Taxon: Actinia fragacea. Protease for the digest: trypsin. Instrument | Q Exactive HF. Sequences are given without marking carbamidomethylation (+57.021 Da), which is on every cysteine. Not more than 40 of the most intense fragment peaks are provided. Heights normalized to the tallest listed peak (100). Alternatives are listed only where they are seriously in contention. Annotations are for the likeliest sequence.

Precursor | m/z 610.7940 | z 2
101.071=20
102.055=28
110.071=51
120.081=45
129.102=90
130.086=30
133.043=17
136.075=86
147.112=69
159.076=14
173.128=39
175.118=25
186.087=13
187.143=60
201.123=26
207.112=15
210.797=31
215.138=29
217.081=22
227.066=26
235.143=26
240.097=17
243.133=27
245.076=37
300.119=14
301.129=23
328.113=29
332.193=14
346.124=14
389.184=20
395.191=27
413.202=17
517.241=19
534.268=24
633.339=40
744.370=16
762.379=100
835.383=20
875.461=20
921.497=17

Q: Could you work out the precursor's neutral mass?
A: 1219.573 Da, from (m/z − 1.00728) × 2.

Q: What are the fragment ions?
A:
101.07 → immonium Q
102.06 → a(1)
129.10 → y(1)-H2O
130.09 → y(1)-NH3
147.11 → y(1)
217.08 → a(2)
227.07 → b(2)-H2O
245.08 → b(2)
328.11 → b(3)-H2O
346.12 → b(3)
389.18 → y(3)-NH3
517.24 → y(4)-NH3
534.27 → y(4)
633.34 → y(5)
744.37 → y(6)-H2O
762.38 → y(6)
875.46 → y(7)

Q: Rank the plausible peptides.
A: EDTIEVQQMK
Reliability: 99%

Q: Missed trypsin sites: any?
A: Missed sites: 0.

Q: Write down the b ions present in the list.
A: b2 and b3.

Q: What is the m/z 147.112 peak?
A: m/z 147.112 = y(1); the last residue (K), charge 1+.

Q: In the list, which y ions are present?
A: y1, y4, y5, y6 and y7.